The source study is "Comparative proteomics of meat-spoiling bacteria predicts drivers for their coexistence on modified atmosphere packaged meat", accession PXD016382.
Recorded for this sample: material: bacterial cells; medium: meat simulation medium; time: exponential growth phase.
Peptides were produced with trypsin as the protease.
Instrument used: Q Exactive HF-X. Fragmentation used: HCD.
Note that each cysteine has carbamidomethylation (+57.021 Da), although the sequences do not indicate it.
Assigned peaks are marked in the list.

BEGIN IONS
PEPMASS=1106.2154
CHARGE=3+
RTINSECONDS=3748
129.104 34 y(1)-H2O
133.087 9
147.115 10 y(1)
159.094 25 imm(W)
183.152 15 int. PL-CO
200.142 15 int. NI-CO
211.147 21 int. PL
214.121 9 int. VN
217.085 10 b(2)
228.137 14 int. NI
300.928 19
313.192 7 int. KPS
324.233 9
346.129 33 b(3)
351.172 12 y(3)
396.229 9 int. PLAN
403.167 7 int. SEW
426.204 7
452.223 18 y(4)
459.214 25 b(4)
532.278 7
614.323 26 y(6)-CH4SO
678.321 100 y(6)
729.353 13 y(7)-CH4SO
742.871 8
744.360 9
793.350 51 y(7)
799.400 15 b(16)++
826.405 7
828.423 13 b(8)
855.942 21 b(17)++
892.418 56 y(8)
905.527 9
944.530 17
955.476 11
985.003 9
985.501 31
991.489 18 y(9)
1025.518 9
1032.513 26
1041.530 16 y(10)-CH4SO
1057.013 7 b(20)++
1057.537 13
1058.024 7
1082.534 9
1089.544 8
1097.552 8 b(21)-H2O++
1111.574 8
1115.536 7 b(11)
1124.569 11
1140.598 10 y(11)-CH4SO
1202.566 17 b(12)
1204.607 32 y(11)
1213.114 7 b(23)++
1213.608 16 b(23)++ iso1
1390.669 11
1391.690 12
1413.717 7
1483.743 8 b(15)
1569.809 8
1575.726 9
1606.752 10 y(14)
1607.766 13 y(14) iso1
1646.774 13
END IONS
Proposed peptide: TN[Deamidated]EIKPSGTGESPLANISEWVNVVDPETGM[Oxidation]K, 0.95
Monoisotopic mass: 3315.5817 Da; Backbone bonds with an ion: 17 of 30; From protein: Leucine--tRNA ligase (leuS, A0AAW9K734); Location: 452-482; Observed mass: 3315.624 Da; Order not shown by the fragments: T1-N2, K5-G8, T9-E11, P13-A15, S18-W20, V21-N22, P26-E27, G29-M30